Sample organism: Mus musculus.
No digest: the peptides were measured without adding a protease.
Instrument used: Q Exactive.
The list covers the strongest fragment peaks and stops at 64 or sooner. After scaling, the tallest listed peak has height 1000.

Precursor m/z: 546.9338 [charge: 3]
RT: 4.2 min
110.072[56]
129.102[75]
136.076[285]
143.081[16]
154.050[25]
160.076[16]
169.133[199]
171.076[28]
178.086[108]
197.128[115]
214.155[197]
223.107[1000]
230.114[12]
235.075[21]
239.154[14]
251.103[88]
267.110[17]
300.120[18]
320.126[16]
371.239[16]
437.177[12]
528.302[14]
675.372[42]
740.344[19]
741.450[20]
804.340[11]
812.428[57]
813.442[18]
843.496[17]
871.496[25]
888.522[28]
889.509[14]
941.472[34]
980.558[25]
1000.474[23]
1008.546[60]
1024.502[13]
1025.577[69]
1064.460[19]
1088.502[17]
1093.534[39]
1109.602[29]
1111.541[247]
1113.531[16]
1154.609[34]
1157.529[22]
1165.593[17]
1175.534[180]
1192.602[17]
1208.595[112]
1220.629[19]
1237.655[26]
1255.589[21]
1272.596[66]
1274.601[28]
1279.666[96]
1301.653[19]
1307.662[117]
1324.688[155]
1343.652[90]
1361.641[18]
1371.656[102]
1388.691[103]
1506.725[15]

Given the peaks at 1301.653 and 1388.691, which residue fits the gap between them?
Gap 87.038: serine (S), residue mass 87.032.

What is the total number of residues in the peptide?
It contains 13 residues.

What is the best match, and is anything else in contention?
SYSM[Oxidation]EHFRWGKPV-[Amidated]
Probability: 0.99
Lower-ranked matches: -

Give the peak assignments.
y2 = 214.155 | y6 = 741.450 | y7 = 888.522 | y8 = 1025.577 | y9 = 1154.609 | y10 = 1301.653 | y11 = 1388.691 | b2 = 251.103 | y7-17 = 871.496 | y8-17 = 1008.546 | y10-64 = 1237.655 | y11-64 = 1324.688 | y11-17 = 1371.656 | b3-18 = 320.126 | b11-64 = 1361.641 | a2 = 223.107 | internal-SM[Oxidation] = 235.075 | internal-EH = 267.110 | internal-RWGK = 528.302 | imm H = 110.072 | imm Y = 136.076

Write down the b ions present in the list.
b2.